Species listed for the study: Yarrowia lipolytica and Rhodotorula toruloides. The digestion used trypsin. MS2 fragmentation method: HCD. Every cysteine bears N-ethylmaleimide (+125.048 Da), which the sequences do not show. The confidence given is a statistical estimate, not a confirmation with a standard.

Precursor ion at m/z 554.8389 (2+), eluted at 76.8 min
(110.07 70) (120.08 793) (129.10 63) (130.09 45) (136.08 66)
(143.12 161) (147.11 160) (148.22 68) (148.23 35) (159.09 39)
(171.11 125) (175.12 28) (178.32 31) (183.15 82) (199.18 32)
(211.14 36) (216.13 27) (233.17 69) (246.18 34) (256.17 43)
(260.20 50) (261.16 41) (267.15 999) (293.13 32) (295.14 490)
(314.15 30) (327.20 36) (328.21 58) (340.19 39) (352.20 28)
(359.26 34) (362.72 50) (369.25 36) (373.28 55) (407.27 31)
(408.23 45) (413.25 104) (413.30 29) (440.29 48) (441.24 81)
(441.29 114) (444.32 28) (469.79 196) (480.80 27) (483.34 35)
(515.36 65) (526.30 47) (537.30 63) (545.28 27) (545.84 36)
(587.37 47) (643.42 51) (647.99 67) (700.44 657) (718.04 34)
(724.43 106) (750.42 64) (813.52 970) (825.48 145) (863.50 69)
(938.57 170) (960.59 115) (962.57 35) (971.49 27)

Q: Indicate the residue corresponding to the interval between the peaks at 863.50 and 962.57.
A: Observed 99.07, residue mass 99.07, matched to valine (V).

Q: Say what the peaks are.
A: 147.11 -> y1 +K | 246.18 -> y2 +V | 359.26 -> y3 +L | 587.37 -> y5 +LD | 724.43 -> y6 +H | 362.72 -> y6^2 | 825.48 -> y7 +T | 413.25 -> y7^2 | 938.57 -> y8 +L | 469.79 -> y8^2 | 171.11 -> b2 +AV | 750.42 -> b7 | 863.50 -> b8 +L | 962.57 -> b9 +V | 129.10 -> y1-H2O | 130.09 -> y1-NH3 | 143.12 -> a2 | 545.84 -> parent-H2O^2 | 352.20 -> int. LTH | 110.07 -> immonium H

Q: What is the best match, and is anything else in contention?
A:
1. AVLTHLDLVK - confident

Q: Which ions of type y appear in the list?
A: y1, y2, y3, y5, y6, y7 and y8.